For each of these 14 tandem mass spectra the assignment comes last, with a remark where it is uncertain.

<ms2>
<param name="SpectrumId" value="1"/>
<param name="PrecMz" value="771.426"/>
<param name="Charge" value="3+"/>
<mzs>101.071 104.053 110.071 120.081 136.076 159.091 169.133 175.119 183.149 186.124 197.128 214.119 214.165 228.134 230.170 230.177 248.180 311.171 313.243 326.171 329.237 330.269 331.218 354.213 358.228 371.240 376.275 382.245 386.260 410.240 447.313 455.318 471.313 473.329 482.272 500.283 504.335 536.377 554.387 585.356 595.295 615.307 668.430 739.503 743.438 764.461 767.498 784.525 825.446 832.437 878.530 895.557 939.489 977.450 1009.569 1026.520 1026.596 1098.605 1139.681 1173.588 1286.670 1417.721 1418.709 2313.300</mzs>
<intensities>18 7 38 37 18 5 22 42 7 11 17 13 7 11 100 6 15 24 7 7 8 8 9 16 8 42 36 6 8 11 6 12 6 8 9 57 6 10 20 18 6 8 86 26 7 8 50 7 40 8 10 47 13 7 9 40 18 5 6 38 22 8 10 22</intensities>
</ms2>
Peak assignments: 175.119 (y1 +R), 371.240 (y3 +PV), 186.124 (y3++), 500.283 (y4 +E), 615.307 (y5 +D), 825.446 (y7 +PL), 939.489 (y8 +N), 1026.520 (y9 +S), 1173.588 (y10 +F), 1286.670 (y11 +L), 1417.721 (y12 +M), 455.318 (b2 +K[TMT6plex]P), 554.387 (b3 +V), 668.430 (b4 +N), 767.498 (b5 +V), 895.557 (b6 +Q), 1026.596 (b7 +M), 1139.681 (b8 +L), 354.213 (y3-NH3), 482.272 (y4-H2O), 536.377 (b3-H2O), 878.530 (b6-NH3), 1009.569 (b7-NH3), 330.269 (a1), 739.503 (a5), 169.133 (internal PV-CO), 197.128 (internal PV), 214.119 (internal VN), 228.134 (internal VQ), 311.171 (internal PVN), 326.171 (internal PLD), 410.240 (internal PVNV), 101.071 (immonium Q), 104.053 (immonium M), 120.081 (immonium F), 230.170 (tag ion)
Proposed sequence: K[TMT6plex]PVNVQMLFSNPLDEPVR (prob. 98%)
Theoretical neutral mass: 2311.2561 Da | Organism: Homo sapiens | Neutral mass: 2311.256 Da

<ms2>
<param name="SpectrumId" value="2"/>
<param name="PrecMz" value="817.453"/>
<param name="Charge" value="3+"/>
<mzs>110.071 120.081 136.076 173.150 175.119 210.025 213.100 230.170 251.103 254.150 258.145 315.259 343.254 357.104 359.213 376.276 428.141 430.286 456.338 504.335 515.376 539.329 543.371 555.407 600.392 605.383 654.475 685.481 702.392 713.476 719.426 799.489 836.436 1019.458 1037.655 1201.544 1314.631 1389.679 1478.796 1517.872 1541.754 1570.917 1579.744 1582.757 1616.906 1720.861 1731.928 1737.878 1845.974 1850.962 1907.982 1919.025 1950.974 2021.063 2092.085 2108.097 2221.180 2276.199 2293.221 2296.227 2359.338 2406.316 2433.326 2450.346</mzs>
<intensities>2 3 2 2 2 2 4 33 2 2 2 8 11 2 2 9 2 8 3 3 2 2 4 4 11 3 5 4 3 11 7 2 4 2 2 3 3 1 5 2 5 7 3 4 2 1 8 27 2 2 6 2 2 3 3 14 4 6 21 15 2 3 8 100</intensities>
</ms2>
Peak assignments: 376.276 (y1 +K[TMT6plex]), 504.335 (y3 +GA), 605.383 (y4 +T), 719.426 (y5 +N), 1201.544 (y9), 1314.631 (y10 +I), 1541.754 (y13 +GAV), 1737.878 (y15 +PV), 1850.962 (y16 +L), 1907.982 (y17 +G), 2021.063 (y18 +L), 2108.097 (y19 +S), 343.254 (b1 +[TMT6plex]-I), 430.286 (b2 +S), 543.371 (b3 +L), 600.392 (b4 +G), 713.476 (b5 +L), 1037.655 (b9), 1731.928 (b15), 1845.974 (b16 +N), 702.392 (y5-NH3), 1720.861 (y15-NH3), 315.259 (a1), 515.376 (a3), 685.481 (a5), 2450.346 (prec), 254.150 (internal PVG), 258.145 (internal SLG), 230.170 (tag ion)
Proposed sequence: [TMT6plex]-ISLGLPVGAVINC[Carbamidomethyl]ADNTGAK[TMT6plex] and a sodium ion in place of a proton (+21.982 Da), position not fixed by the fragments (prob. 90%)
Organism: Homo sapiens | Neutral mass: 2449.337 Da

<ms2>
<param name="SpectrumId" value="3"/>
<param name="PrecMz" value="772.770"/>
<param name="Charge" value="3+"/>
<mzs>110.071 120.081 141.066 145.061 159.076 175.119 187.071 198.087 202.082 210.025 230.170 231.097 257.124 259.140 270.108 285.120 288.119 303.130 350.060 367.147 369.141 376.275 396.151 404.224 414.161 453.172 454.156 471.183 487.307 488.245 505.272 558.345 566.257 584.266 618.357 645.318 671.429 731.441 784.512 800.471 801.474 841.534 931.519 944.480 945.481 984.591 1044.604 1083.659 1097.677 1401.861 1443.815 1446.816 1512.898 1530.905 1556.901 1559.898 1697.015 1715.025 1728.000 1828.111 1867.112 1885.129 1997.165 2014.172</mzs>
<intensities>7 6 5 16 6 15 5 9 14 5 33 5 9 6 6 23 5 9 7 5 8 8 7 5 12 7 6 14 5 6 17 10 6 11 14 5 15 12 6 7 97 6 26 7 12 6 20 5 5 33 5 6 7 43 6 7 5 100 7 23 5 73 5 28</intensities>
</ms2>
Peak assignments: 175.119 (y1 +R), 404.224 (y3 +QT), 505.272 (y4 +T), 618.357 (y5 +I), 731.441 (y6 +L), 931.519 (y8 +EA), 1044.604 (y9 +L), 1401.861 (y10 +K[TMT6plex]), 1530.905 (y11 +E), 801.474 (y12++ +A), 1715.025 (y13 +L), 1828.111 (y14 +L), 1885.129 (y15 +G), 2014.172 (y16 +E), 145.061 (b2 +SG), 202.082 (b3 +G), 303.130 (b4 +T), 259.140 (y2-NH3), 488.245 (y4-NH3), 1512.898 (y11-H2O), 1697.015 (y13-H2O), 1867.112 (y15-H2O), 285.120 (b4-H2O), 414.161 (b5-H2O), 471.183 (b6-H2O), 584.266 (b7-H2O), 141.066 (internal GT-H2O), 159.076 (internal GT), 187.071 (internal EG), 231.097 (internal TE), 270.108 (internal GTE-H2O), 288.119 (internal GTE), 487.307 (internal EK[TMT6plex]), 558.345 (internal AEK[TMT6plex]), 671.429 (internal LAEK[TMT6plex]), 230.170 (tag ion)
Proposed sequence: SGGTEGLLAEK[TMT6plex]LEALITQTR (prob. 99%)
Theoretical neutral mass: 2315.2899 Da | Organism: Homo sapiens | Neutral mass: 2315.288 Da

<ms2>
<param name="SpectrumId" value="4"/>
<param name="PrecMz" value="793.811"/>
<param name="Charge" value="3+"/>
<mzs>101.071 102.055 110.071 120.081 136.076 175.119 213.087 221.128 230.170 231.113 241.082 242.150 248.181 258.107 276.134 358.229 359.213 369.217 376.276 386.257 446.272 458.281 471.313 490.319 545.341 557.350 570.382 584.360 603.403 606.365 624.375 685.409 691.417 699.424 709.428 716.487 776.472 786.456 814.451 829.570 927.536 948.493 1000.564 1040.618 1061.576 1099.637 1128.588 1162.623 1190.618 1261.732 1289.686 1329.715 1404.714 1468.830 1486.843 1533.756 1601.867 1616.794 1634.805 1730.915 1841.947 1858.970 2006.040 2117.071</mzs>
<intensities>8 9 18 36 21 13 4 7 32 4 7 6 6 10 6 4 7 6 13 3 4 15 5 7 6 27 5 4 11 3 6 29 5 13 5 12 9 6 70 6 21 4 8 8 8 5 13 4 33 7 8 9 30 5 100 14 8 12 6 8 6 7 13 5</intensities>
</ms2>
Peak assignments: 376.276 (y1 +K[TMT6plex]), 490.319 (y2 +N), 603.403 (y3 +L), 716.487 (y4 +I), 829.570 (y5 +L), 584.360 (y8++ +SNH), 358.229 (b1 +[TMT6plex]-Q), 471.313 (b2 +L), 570.382 (b3 +V), 699.424 (b4 +E), 1000.564 (b7 +PFG), 1099.637 (b8 +V), 101.071 (immonium Q), 102.055 (immonium E), 110.071 (immonium H), 120.081 (immonium F), 230.170 (tag ion)
Proposed sequence: [TMT6plex]-QLVEPFGVISNHLILNK[TMT6plex] (prob. 99%)
Theoretical neutral mass: 2378.4091 Da | Organism: Homo sapiens | Neutral mass: 2378.411 Da | Cleavage: one end was not made by the enzyme

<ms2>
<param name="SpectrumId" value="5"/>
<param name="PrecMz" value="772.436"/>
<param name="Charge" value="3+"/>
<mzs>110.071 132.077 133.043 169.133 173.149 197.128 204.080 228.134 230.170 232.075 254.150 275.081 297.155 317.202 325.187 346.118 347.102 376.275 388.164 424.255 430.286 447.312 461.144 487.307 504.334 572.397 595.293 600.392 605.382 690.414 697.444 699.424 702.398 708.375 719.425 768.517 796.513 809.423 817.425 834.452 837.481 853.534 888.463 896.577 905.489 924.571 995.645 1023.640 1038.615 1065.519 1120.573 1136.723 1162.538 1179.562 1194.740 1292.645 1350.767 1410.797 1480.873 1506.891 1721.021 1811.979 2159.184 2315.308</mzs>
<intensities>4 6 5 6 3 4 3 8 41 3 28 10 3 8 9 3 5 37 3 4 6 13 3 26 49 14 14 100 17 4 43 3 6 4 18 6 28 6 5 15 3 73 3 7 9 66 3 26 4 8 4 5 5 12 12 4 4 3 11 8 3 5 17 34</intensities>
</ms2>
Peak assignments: 376.275 (y1 +K[TMT6plex]), 447.312 (y2 +A), 504.334 (y3 +G), 605.382 (y4 +T), 719.425 (y5 +N), 834.452 (y6 +D), 905.489 (y7 +A), 1065.519 (y8 +C[Carbamidomethyl]), 1179.562 (y9 +N), 1292.645 (y10 +I), 317.202 (b1 +[TMT6plex]-S), 430.286 (b2 +L), 487.307 (b3 +G), 600.392 (b4 +L), 697.444 (b5 +P), 796.513 (b6 +V), 853.534 (b7 +G), 924.571 (b8 +A), 1023.640 (b9 +V), 1136.723 (b10 +I), 1410.797 (b12 +NC[Carbamidomethyl]), 702.398 (y5-NH3), 817.425 (y6-NH3), 888.463 (y7-NH3), 1162.538 (y9-NH3), 572.397 (a4), 768.517 (a6), 896.577 (a8), 995.645 (a9), 169.133 (internal PV-CO), 197.128 (internal PV), 204.080 (internal C[Carbamidomethyl]A-CO), 228.134 (internal IN), 232.075 (internal C[Carbamidomethyl]A), 254.150 (internal PVG), 275.081 (internal NC[Carbamidomethyl]), 325.187 (internal PVGA), 346.118 (internal NC[Carbamidomethyl]A), 347.102 (internal C[Carbamidomethyl]AD), 388.164 (internal INC[Carbamidomethyl]), 424.255 (internal PVGAV), 461.144 (internal NC[Carbamidomethyl]AD), 133.043 (immonium C(cam)), 230.170 (tag ion)
Proposed sequence: [TMT6plex]-SLGLPVGAVINC[Carbamidomethyl]ADNTGAK[TMT6plex] (prob. 90%)
Theoretical neutral mass: 2314.2721 Da | Organism: Homo sapiens | Neutral mass: 2314.286 Da | Cleavage: one end was not made by the enzyme

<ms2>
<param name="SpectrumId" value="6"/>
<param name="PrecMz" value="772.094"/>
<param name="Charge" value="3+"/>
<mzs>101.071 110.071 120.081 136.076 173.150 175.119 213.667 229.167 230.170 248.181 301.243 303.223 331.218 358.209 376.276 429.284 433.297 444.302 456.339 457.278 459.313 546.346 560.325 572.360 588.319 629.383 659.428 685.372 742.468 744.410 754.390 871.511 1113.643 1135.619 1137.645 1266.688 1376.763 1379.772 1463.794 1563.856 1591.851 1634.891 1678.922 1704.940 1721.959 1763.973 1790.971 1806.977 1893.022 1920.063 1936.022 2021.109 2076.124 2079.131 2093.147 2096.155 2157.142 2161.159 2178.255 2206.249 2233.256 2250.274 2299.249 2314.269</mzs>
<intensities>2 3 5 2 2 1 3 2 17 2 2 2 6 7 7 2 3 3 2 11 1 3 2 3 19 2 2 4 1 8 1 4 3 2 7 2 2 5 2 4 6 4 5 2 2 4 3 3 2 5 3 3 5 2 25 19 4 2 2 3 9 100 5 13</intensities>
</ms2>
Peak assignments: 376.276 (y1 +K[TMT6plex]), 331.218 (b1 +[TMT6plex]-T), 444.302 (b2 +L), 572.360 (b3 +Q), 629.383 (b4 +G), 742.468 (b5 +L), 871.511 (b6 +E), 1135.619 (b8 +IE[Cation:Na]), 1376.763 (b10 +LQ), 1463.794 (b11 +S), 1591.851 (b12 +Q), 1704.940 (b13 +L), 459.313 (y2-CH4SO), 546.346 (y3-CH4SO), 659.428 (y4-CH4SO), 1266.688 (y9-CH4SO), 1379.772 (y10-CH4SO), 1678.922 (y13-CH4SO), 1806.977 (y14-CH4SO), 1920.063 (y15-CH4SO), 303.223 (a1), 1563.856 (a12), 2314.269 (prec), 101.071 (immonium Q), 230.170 (tag ion)
Proposed sequence: [TMT6plex]-TLQGLEIELQSQLSM[Oxidation]K[TMT6plex] with a sodium ion in place of a proton (+21.982 Da) (unlocalised) (prob. 35%)
Neutral mass: 2313.260 Da

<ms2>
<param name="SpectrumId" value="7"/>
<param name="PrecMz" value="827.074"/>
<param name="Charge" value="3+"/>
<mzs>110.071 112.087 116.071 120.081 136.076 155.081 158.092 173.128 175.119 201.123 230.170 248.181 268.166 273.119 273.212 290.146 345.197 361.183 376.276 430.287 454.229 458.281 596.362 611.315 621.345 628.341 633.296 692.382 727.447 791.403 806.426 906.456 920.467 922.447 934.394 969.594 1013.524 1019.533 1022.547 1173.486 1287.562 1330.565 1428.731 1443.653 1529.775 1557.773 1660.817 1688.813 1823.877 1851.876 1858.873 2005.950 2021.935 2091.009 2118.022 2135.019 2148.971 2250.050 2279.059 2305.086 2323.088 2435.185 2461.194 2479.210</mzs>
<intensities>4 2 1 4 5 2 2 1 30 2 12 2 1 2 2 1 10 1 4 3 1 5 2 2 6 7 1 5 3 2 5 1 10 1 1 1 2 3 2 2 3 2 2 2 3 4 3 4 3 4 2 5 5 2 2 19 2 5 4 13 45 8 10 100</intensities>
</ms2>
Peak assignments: no assignments
Proposed sequence: no peptide assigned
Neutral mass: 2478.200 Da

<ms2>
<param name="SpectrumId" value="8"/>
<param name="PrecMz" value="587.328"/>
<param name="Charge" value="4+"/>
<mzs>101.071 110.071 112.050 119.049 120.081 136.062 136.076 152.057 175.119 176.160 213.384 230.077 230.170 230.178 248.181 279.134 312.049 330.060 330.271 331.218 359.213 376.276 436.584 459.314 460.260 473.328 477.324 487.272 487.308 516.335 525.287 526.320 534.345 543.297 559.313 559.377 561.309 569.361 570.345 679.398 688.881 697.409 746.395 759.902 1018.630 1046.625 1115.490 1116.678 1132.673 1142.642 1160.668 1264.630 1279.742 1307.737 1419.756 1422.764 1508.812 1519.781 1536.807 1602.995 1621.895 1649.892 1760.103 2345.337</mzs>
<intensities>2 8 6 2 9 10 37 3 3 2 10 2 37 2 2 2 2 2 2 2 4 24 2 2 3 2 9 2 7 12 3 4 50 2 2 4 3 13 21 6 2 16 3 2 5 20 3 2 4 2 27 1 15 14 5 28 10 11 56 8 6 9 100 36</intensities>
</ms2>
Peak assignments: 376.276 (y1 +K[TMT6plex]), 477.324 (y2 +T), 534.345 (y3 +G), 697.409 (y4 +Y), 359.213 (b1 +[TMT6plex]-E), 460.260 (b2 +T), 561.309 (b3 +T), 1046.625 (b5 +QK[TMT6plex]), 1160.668 (b6 +N), 1307.737 (b7 +F), 1422.764 (b8 +N[Deamidated]), 1536.807 (b9 +N), 1649.892 (b10 +L), 459.314 (y2-H2O), 516.335 (y3-H2O), 679.398 (y4-H2O), 543.297 (b3-H2O), 1519.781 (b9-NH3), 759.902 (b9-H2O++), 331.218 (a1), 1018.630 (a5), 1132.673 (a6), 1279.742 (a7), 1508.812 (a9), 1621.895 (a10), 230.077 (internal N[Deamidated]N), 101.071 (immonium Q), 120.081 (immonium F), 136.076 (immonium Y), 230.170 (tag ion)
Proposed sequence: [TMT6plex]-ETTQK[TMT6plex]NFN[Deamidated]NLYGTK[TMT6plex] (prob. 80%); alternatively [TMT6plex]-ETTQK[TMT6plex]NFNN[Deamidated]LYGTK[TMT6plex] (prob. 20%)
Localization is not certain.
Organism: Homo sapiens | Neutral mass: 2345.283 Da

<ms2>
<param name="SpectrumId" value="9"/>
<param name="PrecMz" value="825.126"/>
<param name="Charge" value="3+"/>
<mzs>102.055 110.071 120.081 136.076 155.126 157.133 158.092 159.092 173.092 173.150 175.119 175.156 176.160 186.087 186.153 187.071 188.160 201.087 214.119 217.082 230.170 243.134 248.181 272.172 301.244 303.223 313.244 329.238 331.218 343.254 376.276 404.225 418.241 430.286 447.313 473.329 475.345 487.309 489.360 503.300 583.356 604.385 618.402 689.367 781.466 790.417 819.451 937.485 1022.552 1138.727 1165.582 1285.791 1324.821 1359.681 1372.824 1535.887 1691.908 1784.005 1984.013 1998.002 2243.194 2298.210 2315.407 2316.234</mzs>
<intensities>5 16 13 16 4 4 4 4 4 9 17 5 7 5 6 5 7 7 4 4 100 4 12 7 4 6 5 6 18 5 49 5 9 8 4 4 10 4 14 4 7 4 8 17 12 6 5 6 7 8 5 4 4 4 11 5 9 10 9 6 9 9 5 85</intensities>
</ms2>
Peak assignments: 376.276 (y1 +K[TMT6plex]), 489.360 (y2 +I), 618.402 (y3 +E), 781.466 (y4 +Y), 1138.727 (y5 +K[TMT6plex]), 1285.791 (y6 +F), 1372.824 (y7 +S), 1535.887 (y8 +Y), 1784.005 (y10 +TF), 331.218 (b1 +[TMT6plex]-T), 430.286 (b2 +V), 487.309 (b3 +G), 689.367 (b5 +SD), 790.417 (b6 +T), 937.485 (b7 +F), 1691.908 (b11), 1984.013 (b13 +YE), 303.223 (a1), 102.055 (immonium E), 120.081 (immonium F), 136.076 (immonium Y), 230.170 (tag ion)
Proposed sequence: [TMT6plex]-TVGSDTFYSFK[TMT6plex]YEIK[TMT6plex] via the M+1 peak (prob. 99%)
Theoretical neutral mass: 2471.3557 Da | Organism: Homo sapiens | Neutral mass: 2472.356 Da (M+1 peak)

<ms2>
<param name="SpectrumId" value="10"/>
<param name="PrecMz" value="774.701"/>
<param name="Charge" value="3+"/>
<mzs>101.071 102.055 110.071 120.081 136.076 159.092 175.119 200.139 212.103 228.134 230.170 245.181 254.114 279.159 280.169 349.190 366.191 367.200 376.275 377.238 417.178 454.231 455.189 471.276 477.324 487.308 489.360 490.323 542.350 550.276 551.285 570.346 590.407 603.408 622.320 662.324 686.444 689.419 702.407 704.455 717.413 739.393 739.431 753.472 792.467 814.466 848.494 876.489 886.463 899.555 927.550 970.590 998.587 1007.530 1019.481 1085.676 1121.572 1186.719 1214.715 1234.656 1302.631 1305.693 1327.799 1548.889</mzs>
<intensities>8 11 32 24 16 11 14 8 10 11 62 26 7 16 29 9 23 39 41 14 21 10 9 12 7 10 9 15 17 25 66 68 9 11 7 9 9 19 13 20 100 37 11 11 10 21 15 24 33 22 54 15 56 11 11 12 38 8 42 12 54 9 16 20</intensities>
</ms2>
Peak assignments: 487.308 (b3 +[TMT6plex]-GSI), 739.393 (b5 +HD), 886.463 (b6 +F), 1302.631 (b10), 101.071 (immonium Q), 102.055 (immonium E), 110.071 (immonium H), 120.081 (immonium F), 136.076 (immonium Y), 230.170 (tag ion)
Proposed sequence: [TMT6plex]-GSIHDFPGFDPNQDAEALY (prob. 50%)
Neutral mass: 2321.081 Da

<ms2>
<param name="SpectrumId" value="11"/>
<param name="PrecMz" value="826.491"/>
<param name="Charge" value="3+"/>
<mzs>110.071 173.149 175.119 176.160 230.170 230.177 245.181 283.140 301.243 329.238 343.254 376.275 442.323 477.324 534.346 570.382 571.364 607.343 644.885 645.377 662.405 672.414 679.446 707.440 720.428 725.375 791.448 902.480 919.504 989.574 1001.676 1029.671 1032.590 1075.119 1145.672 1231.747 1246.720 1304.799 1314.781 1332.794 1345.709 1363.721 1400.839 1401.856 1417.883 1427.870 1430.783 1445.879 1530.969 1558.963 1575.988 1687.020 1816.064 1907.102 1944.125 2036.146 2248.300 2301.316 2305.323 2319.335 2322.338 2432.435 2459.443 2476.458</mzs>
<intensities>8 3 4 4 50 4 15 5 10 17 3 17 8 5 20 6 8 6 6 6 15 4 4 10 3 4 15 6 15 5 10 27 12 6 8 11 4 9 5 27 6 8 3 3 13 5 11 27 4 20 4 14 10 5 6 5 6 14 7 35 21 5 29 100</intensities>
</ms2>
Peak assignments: 376.275 (y1 +K[TMT6plex]), 477.324 (y2 +T), 534.346 (y3 +G), 662.405 (y4 +Q), 791.448 (y5 +E), 919.504 (y6 +Q), 1032.590 (y7 +L), 1145.672 (y8 +L), 1246.720 (y9 +T), 1907.102 (y12 +TK[TMT6plex]W[Oxidation]), 2036.146 (y13 +E), 1075.119 (y14++ +L), 329.238 (b1 +[TMT6plex]-V), 442.323 (b2 +L), 571.364 (b3 +E), 672.414 (b4 +T), 1029.671 (b5 +K[TMT6plex]), 1231.747 (b6 +W[Oxidation]), 1332.794 (b7 +T), 1445.879 (b8 +L), 1558.963 (b9 +L), 1687.020 (b10 +Q), 1816.064 (b11 +E), 1944.125 (b12 +Q), 645.377 (y4-NH3), 902.480 (y6-NH3), 1430.783 (y10-H2O), 1314.781 (b7-H2O), 1427.870 (b8-H2O), 301.243 (a1), 1001.676 (a5), 1304.799 (a7), 1417.883 (a8), 1530.969 (a9), 230.170 (tag ion)
Proposed sequence: [TMT6plex]-VLETK[TMT6plex]W[Oxidation]TLLQEQGTK[TMT6plex] (prob. 90%)
Theoretical neutral mass: 2476.4510 Da | Organism: Homo sapiens | Neutral mass: 2476.451 Da

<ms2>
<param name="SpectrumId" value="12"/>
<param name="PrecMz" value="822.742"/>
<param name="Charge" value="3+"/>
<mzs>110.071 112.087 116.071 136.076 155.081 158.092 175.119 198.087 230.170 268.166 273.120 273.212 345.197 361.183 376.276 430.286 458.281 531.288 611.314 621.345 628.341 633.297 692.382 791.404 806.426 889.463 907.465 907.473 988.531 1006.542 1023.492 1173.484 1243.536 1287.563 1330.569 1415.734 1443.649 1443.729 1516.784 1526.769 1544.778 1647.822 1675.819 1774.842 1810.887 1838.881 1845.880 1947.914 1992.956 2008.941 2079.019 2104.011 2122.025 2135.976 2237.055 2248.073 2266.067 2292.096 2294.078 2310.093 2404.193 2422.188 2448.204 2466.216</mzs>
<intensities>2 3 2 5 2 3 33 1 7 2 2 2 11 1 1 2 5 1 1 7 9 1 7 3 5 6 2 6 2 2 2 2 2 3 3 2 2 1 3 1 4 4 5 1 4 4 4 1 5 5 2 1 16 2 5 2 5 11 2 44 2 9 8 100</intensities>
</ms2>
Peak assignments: no assignments
Proposed sequence: unidentified
Neutral mass: 2465.204 Da

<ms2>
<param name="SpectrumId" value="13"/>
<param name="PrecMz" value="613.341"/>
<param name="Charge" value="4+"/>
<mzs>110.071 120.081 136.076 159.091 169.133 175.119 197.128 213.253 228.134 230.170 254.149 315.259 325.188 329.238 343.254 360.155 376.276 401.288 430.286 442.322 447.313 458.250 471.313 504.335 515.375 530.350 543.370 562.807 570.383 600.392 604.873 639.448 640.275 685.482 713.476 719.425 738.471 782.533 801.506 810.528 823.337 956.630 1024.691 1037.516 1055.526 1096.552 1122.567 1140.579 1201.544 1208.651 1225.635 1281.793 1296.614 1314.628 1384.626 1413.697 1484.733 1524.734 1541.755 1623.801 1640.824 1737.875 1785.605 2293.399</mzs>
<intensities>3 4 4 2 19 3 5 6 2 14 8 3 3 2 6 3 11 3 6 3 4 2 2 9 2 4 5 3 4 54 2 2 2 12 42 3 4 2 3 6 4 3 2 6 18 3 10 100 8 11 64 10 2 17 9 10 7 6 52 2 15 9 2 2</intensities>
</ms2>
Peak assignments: 376.276 (y1 +K[TMT6plex]), 447.313 (y2 +A), 504.335 (y3 +G), 719.425 (y5 +NT), 1201.544 (y9), 1314.628 (y10 +I), 1413.697 (y11 +V), 1484.733 (y12 +A), 1541.755 (y13 +G), 1640.824 (y14 +V), 1737.875 (y15 +P), 343.254 (b1 +[TMT6plex]-I), 430.286 (b2 +S), 543.370 (b3 +L), 600.392 (b4 +G), 713.476 (b5 +L), 810.528 (b6 +P), 1296.614 (y10-H2O), 1524.734 (y13-NH3), 1623.801 (y14-NH3), 315.259 (a1), 515.375 (a3), 685.482 (a5), 782.533 (a6), 169.133 (internal PV-CO), 197.128 (internal PV), 228.134 (internal IN), 254.149 (internal PVG), 325.188 (internal PVGA), 230.170 (tag ion)
Proposed sequence: [TMT6plex]-ISLGLPVGAVINC[Carbamidomethyl]ADNTGAK[TMT6plex] + a sodium ion in place of a proton (+21.982 Da) (site open) (prob. 90%)
Organism: Homo sapiens | Neutral mass: 2449.335 Da

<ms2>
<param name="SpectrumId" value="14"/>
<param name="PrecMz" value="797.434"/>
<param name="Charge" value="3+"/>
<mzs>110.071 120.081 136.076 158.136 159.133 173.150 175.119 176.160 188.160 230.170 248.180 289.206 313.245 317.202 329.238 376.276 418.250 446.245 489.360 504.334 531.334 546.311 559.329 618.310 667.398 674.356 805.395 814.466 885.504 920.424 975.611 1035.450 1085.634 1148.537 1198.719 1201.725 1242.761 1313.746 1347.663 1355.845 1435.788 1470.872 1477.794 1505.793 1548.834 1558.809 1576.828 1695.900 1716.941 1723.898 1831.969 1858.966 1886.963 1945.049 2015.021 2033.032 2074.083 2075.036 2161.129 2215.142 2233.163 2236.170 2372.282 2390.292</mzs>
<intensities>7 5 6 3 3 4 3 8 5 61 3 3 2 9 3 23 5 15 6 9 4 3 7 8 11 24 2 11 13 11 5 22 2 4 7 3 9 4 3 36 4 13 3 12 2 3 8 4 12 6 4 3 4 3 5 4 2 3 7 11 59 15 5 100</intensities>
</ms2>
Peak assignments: 376.276 (y1 +K[TMT6plex]), 504.334 (y2 +Q), 667.398 (y3 +Y), 814.466 (y4 +F), 885.504 (y5 +A), 1242.761 (y6 +K[TMT6plex]), 1355.845 (y7 +I), 1470.872 (y8 +D), 1716.941 (y10 +MN[Deamidated]), 1831.969 (y11 +D), 1945.049 (y12 +I), 2074.083 (y13 +E), 317.202 (b1 +[TMT6plex]-S), 446.245 (b2 +E), 559.329 (b3 +I), 674.356 (b4 +D), 805.395 (b5 +M), 920.424 (b6 +N[Deamidated]), 1035.450 (b7 +D), 1148.537 (b8 +I), 1505.793 (b9 +K[TMT6plex]), 1576.828 (b10 +A), 1723.898 (b11 +F), 1886.963 (b12 +Y), 2015.021 (b13 +Q), 1558.809 (b10-H2O), 289.206 (a1), 418.250 (a2), 531.334 (a3), 1477.794 (a9), 1548.834 (a10), 1695.900 (a11), 1858.966 (a12), 2390.292 (prec), 120.081 (immonium F), 136.076 (immonium Y), 230.170 (tag ion)
Proposed sequence: [TMT6plex]-SEIDMN[Deamidated]DIK[TMT6plex]AFYQK[TMT6plex] (prob. 99%)
Theoretical neutral mass: 2389.2808 Da | Organism: Homo sapiens | Neutral mass: 2389.280 Da

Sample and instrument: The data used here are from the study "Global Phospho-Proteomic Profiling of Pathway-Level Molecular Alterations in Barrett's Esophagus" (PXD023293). The origin of the sample is Homo sapiens. Protease for the digest: trypsin. Spectra from Q Exactive HF-X. Peaks come from MaxQuant's processed lists, in which most multiply charged fragments are given as 1+.